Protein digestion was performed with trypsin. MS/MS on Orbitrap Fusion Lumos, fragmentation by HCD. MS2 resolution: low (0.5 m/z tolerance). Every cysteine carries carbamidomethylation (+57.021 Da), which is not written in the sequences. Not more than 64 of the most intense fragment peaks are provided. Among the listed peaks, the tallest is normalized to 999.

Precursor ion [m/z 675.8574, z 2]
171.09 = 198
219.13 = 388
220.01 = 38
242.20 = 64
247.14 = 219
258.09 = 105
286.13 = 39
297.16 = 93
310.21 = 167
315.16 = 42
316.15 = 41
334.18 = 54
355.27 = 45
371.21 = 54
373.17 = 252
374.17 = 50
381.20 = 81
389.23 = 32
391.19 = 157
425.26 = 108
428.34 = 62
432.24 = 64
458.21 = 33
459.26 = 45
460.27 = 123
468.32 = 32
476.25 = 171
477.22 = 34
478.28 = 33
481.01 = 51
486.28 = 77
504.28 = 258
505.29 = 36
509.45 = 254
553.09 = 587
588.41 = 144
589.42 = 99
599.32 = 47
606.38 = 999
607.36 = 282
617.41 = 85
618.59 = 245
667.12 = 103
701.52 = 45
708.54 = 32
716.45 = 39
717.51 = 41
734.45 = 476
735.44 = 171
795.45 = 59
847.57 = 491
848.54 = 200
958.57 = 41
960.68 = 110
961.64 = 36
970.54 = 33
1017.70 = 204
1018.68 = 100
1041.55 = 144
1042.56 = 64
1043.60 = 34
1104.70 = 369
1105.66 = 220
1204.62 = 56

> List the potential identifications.
DMSGLLKPGAAYK (99%)

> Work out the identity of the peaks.
| m/z | ion |
|---|---|
| 219.13 | a2 |
| 247.14 | b2 |
| 310.21 | y2 |
| 334.18 | b3 |
| 373.17 | b4-H2O |
| 381.20 | y3 |
| 391.19 | b4 |
| 476.25 | a5 |
| 481.01 | y9(2+) |
| 486.28 | b5-H2O |
| 504.28 | b5 |
| 505.29 | b5 13C |
| 509.45 | y5 or y10(2+) |
| 553.09 | y11(2+) |
| 588.41 | y6-H2O |
| 599.32 | b6-H2O |
| 606.38 | y6 |
| 607.36 | y6 13C |
| 617.41 | b6 |
| 618.59 | y12(2+) |
| 667.12 | precursor-H2O(2+) |
| 716.45 | y7-H2O |
| 734.45 | y7 |
| 735.44 | y7 13C |
| 847.57 | y8 |
| 848.54 | y8 13C |
| 960.68 | y9 |
| 961.64 | y9 13C |
| 970.54 | b10 |
| 1017.70 | y10 |
| 1018.68 | y10 13C |
| 1041.55 | b11 |
| 1042.56 | b11 13C |
| 1104.70 | y11 |
| 1105.66 | y11 13C |
| 1204.62 | b12 |

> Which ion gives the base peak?
The identity of the m/z 606.38 peak is y6: the last 6 residues (PGAAYK), charge 1+.

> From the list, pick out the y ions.
y2, y3, y6, y7, y8, y9, y10, y11 and y12.

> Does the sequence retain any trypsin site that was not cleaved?
Missed cleavages: none.

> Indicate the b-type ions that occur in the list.
b2, b3, b4, b5, b6, b10, b11 and b12.